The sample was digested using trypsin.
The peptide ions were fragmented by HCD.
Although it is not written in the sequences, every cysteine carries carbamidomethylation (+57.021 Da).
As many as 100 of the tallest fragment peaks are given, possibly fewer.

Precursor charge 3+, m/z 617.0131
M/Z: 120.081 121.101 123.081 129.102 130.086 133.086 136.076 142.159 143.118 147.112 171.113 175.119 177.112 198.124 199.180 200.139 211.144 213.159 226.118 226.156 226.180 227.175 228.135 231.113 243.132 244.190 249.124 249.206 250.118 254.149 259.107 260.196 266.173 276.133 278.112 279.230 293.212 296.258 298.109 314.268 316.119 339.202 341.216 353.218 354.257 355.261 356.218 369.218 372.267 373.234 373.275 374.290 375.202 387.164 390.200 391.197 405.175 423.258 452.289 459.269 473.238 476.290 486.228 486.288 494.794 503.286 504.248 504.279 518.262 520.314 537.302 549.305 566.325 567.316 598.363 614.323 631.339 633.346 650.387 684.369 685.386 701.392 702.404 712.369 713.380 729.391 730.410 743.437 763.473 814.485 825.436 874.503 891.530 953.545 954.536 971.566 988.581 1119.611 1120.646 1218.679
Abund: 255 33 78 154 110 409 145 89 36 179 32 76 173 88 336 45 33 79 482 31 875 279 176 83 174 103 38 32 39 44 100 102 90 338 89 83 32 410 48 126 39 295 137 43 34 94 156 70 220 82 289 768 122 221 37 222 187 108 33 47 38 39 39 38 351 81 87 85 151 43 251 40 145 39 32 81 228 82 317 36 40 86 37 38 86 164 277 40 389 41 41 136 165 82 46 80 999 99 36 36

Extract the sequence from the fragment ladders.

The precursor ion at m/z 617.0131 carries charge 3+, so its neutral mass is 1848.017 Da.

y-ion series, C-terminus onward, starting at 19.018 (water plus a proton):
y1 147.112: +128.094 = K
y2 260.196: +113.084 = L/I
y3 423.258: +163.062 = Y
y4 537.302: +114.044 = N
y5 650.387: +113.085 = L/I
y6 763.473: +113.086 = L/I
y7 891.530: +128.057 = Q
y8 988.581: +97.051 = P
y9 1119.611: +131.030 = M
y10 1218.679: +99.068 = V
Step from the final y ion to the whole peptide (MH+): 630.35 = an open gap

b ladder, starting at 1.007 for a proton, read from the N-terminus:
b2 227.175: +226.168 = perhaps L/I + L/I
b3 356.218: +129.043 = E
b4 503.286: +147.068 = F
b5 631.339: +128.053 = Q
b6 730.410: +99.071 = V

These singly charged ions give only part of the sequence: {226.168}EFQVMPQLLNYLK. Any L could be I.

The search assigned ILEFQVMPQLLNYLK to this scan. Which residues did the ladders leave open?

226.168 = IL (calculated 226.168)
Total: 1848.022 Da calculated, 1848.017 Da from the precursor.

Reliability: 0.99
Annotated peaks: 988.58: y8, 763.47: y6, 494.79: y8 2+, 199.18: a2, 650.39: y5, 339.20: internal-PQL, 227.18: b2, 730.41: b6, 120.08: Imm-F, 537.30: y4, 631.34: b5, 391.20: internal-LNY, 387.16: internal-EFQ-H2O, 405.18: internal-EFQ, 147.11: y1, 891.53: y7, 729.39: internal-PQLLNY, 356.22: b3, 129.10: y1-H2O, 518.26: internal-LEFQ, 136.08: Imm-Y, 566.33: internal-PQLLN, 341.22: internal-LLN, 874.50: y7-NH3, 375.20: internal-FQV, 130.09: y1-NH3, 423.26: y3, 260.20: y2, 1119.61: y9, 713.38: b6-NH3, 504.28: internal-LLNY, 503.29: b4, 614.32: b5-NH3, 971.57: y8-NH3, 486.29: y8-NH3 2+, 390.20: internal-LEF, 1218.68: y10, 452.29: internal-PQLL